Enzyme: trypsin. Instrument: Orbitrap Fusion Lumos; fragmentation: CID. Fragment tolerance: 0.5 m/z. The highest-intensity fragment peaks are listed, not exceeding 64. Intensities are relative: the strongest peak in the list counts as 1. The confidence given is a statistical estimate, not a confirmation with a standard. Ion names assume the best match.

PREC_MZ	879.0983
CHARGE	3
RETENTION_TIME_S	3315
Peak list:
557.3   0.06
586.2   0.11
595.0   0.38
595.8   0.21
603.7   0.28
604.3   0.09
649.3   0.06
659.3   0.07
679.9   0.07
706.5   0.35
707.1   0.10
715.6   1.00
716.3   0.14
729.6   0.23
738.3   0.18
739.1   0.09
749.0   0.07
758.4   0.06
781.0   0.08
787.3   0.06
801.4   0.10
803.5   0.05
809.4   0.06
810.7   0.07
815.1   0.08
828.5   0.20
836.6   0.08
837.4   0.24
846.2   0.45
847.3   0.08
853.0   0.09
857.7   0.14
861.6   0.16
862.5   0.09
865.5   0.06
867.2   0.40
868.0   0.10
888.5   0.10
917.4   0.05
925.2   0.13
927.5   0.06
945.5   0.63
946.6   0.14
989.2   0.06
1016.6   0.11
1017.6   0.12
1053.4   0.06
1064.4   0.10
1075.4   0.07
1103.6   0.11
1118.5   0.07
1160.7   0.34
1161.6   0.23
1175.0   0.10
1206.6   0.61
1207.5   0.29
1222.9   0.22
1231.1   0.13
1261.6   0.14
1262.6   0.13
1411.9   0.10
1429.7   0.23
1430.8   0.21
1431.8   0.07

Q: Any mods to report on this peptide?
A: Yes - a TMT 6/10/11-plex tag on K4.

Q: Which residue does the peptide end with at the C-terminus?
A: Arginine, symbol R.

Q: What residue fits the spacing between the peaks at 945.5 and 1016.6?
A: Taking the difference yields 71.1, in agreement with alanine (A), residue mass 71.0.

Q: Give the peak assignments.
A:
659.3 y5
888.5 y7 +TQ
945.5 y8 +G
1016.6 y9 +A
1103.6 y10 +S
1160.7 y11 +G
1429.7 y14 +PAT
715.6 y14^2+
781.0 y15^2+ +M
809.4 y16^2+ +G
1075.4 b8
1206.6 b9 +M
603.7 b9^2+
738.3 b12^2+ +PAT
810.7 b14^2+ +GS
846.2 b15^2+ +A
925.2 b17^2+ +GT
989.2 b18^2+ +Q
1175.0 b21^2+ +EEL
1231.1 b22^2+ +L
927.5 y8-H2O
706.5 y14-H2O^2+
729.6 b12-H2O^2+
865.5 b16-H2O^2+
837.4 b15-NH3^2+ or b15-H2O^2+
1261.6 y12 or y22^2+
946.6 y8 isotope
1161.6 y11 isotope
1207.5 b9 isotope
1430.8 y14 isotope

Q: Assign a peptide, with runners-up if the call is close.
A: NNDK[+229.1629]TDTGMPATGSAGTQEELLR (secure)

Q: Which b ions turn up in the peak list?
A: b8, b9, b12, b14, b15, b17, b18, b21 and b22.